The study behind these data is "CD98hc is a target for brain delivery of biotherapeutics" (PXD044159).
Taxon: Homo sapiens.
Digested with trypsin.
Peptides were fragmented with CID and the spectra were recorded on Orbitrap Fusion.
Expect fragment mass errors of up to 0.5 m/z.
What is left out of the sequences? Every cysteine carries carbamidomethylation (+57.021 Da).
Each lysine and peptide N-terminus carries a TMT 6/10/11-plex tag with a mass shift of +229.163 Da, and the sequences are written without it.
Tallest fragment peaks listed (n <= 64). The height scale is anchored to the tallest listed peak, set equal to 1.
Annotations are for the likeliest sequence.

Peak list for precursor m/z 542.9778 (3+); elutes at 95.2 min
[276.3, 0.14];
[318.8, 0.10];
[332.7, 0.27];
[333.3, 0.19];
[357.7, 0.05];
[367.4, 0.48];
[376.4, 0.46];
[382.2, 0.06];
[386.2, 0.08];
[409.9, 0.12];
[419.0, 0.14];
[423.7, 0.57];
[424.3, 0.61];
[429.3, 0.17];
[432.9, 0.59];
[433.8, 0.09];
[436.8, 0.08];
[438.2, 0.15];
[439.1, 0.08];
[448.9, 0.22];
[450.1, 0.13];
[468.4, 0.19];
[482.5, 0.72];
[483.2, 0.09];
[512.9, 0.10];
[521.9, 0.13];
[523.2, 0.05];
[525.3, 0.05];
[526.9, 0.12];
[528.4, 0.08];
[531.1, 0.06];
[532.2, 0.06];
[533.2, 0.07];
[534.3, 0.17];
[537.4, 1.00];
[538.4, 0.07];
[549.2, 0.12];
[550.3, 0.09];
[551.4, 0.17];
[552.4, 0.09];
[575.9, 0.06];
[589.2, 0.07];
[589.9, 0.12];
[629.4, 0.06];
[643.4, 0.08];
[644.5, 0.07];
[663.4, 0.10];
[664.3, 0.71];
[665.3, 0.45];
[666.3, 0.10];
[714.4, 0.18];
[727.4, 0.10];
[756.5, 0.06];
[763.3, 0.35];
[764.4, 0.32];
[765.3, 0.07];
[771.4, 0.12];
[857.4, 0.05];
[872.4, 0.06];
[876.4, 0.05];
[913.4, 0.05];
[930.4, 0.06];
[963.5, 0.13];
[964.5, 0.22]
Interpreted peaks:
y3: 450.1
y4: 549.2
y5: 664.3
y6: 763.3
y6²⁺: 382.2
y7: 876.4
b2: 438.2
b3: 551.4
b3²⁺: 276.3
b5²⁺: 376.4
b6²⁺: 432.9
b9²⁺: 589.2
b11²⁺: 727.4
y4-NH3: 532.2
b3-H2O: 533.2
b6-H2O²⁺: 423.7
b4²⁺ or y5²⁺: 332.7
b7²⁺ or y8²⁺: 482.5
y8 or b7: 963.5
Match: AHLLSLVDVM[Oxidation]QR, probability 0.99
Calculated mass: 1625.9126 Da
Share of listed intensity explained: 41%
Bonds covered: 8 of 11
Source protein: von Willebrand factor (VWF, P04275)
Protein's organism: Homo sapiens
Observed mass: 1625.912 Da